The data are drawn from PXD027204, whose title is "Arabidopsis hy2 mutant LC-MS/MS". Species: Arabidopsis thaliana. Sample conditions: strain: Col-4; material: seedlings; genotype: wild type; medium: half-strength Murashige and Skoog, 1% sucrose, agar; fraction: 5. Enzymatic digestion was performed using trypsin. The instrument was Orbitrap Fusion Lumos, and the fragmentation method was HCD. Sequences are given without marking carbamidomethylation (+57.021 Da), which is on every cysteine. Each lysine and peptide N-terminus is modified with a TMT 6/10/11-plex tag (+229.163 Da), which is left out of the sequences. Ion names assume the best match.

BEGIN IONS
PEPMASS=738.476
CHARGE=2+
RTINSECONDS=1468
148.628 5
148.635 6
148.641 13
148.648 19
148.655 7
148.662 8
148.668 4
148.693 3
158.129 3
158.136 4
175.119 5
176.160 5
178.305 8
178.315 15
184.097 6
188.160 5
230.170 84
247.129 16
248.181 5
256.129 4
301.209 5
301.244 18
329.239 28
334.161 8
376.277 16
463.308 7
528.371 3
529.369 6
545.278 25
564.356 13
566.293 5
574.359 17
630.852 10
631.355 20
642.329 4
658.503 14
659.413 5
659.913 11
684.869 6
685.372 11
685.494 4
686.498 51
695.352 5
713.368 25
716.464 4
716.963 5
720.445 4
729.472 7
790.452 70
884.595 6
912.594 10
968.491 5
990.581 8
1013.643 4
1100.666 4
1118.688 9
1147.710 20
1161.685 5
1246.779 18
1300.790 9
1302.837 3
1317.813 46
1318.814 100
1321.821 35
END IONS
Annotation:
230.170,intact tag
301.244,a1
329.239,b1
376.277,y1
463.308,y2
564.356,y3
574.359,y6 2+
658.503,a2
686.498,b2
729.472,precursor-H2O 2+
790.452,y5
884.595,a4
912.594,b4
1013.643,b5
1100.666,b6
1147.710,y6
Matches:
1. VKPETSK [highly likely, 90%]
Modified residues: only the fixed ones
Calculated monoisotopic mass: 1474.9328 Da
Matched intensity: 40%
Bond coverage: 5 of 6
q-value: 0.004
Taxon: Arabidopsis thaliana
Neutral mass: 1474.937 Da